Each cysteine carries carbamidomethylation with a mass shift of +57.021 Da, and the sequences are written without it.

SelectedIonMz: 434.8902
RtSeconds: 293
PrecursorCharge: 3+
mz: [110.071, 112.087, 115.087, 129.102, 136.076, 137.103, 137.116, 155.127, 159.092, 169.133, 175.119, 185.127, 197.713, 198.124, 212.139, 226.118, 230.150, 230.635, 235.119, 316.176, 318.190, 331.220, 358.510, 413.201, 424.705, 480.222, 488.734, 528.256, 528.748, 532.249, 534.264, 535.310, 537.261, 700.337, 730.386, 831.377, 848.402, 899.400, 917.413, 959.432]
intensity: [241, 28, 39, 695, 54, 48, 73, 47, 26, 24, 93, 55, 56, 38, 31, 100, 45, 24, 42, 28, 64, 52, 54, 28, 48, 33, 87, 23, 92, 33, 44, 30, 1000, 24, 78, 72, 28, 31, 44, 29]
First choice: TKPQMQEERR, 99%
Calculated mass: 1301.6510 Da
From protein: U5 small nuclear ribonucleoprotein 200 kDa helicase (SNRNP200, O75643)
Residues: 59-68
Protein's organism: Homo sapiens
Precursor neutral mass: 1301.649 Da
Residues whose order the peaks leave open: T1-K2, M5-E7
Ions assigned:
m/z 175.119: y1
m/z 331.220: y2
m/z 230.635: y3 2+
m/z 848.402: y6
m/z 424.705: y6 2+
m/z 488.734: y7 2+
m/z 537.261: y8 2+
m/z 358.510: y8 3+
m/z 230.150: b2
m/z 700.337: y5-NH3
m/z 831.377: y6-NH3
m/z 959.432: y7-NH3
m/z 480.222: y7-NH3 2+
m/z 528.256: y8-H2O 2+
m/z 528.748: y8-NH3 2+
m/z 212.139: b2-H2O
m/z 413.201: b7-H2O 2+
m/z 198.124: int(PQ-CO)
m/z 226.118: int(PQ)
m/z 112.087: imm. R-NH3

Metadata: The sample analysed here came from Homo sapiens. Experimental condition: strain: HEK293; material: cells; extract: total proteome; method: SILAC labelling; fraction: 09. Digested with trypsin. Spectra were acquired by HCD fragmentation.